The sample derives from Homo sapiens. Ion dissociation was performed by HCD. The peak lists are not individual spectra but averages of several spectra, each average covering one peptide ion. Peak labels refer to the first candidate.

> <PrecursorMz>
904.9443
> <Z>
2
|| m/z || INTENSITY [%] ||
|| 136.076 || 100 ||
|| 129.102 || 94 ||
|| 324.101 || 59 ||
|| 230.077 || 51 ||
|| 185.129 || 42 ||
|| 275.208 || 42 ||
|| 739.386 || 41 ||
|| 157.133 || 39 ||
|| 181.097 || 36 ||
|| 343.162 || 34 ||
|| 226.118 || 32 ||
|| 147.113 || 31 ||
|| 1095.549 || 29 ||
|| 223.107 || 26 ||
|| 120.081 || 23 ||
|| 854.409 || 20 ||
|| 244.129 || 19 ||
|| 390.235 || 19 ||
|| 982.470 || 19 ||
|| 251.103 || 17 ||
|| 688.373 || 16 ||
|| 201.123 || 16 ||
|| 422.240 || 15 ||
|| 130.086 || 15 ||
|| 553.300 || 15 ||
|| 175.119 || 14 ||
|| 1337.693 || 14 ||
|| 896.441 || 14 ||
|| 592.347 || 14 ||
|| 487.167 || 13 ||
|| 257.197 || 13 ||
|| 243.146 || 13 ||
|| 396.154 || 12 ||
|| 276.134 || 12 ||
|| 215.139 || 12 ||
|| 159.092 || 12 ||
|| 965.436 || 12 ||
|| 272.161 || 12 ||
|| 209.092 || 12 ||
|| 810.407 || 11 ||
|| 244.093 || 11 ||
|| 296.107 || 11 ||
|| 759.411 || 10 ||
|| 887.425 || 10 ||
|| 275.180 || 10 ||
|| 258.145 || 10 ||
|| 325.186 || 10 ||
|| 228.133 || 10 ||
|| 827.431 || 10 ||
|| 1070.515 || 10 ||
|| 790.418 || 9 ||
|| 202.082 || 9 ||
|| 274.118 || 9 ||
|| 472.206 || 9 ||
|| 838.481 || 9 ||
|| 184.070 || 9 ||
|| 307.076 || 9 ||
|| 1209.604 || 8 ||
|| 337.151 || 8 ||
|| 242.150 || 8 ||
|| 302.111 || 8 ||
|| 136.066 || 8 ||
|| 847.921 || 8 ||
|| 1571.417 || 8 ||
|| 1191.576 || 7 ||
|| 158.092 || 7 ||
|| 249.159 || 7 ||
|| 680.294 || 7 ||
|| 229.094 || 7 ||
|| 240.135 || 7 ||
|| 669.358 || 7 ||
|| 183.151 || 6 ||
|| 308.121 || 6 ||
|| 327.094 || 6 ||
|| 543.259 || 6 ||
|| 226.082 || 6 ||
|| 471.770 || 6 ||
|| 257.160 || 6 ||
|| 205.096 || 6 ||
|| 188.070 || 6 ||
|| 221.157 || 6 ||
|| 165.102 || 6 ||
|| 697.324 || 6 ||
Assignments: {"y(1)-H2O": 129.102, "y(1)-NH3": 130.086, "imm. Y": 136.076, "y(1)": 147.113, "imm. W": 159.092, "a(2)": 202.082, "b(2)": 230.077, "y(2)-H2O": 257.197, "y(2)": 275.208, "b(3)": 343.162, "y(3)": 390.235, "b(4)": 472.206, "internal-IQDW": 543.259, "y(4)": 553.300, "y(10)++": 669.358, "b(6)-NH3": 697.324, "y(5)": 739.386, "y(12)++": 790.418, "b(7)-NH3": 810.407, "b(7)": 827.431, "y(13)++": 847.921, "y(6)": 854.409, "parent-NH3++": 896.441, "y(7)-NH3": 965.436, "y(7)": 982.470, "b(9)": 1070.515, "y(8)": 1095.549, "y(10)": 1337.693}
Matches:
  NDLENKIQDWYDKK (98%)
Modified residues: none | Theoretical neutral mass: 1807.8741 Da | Protein: Keratin, type I cytoskeletal 9 (KRT9, P35527)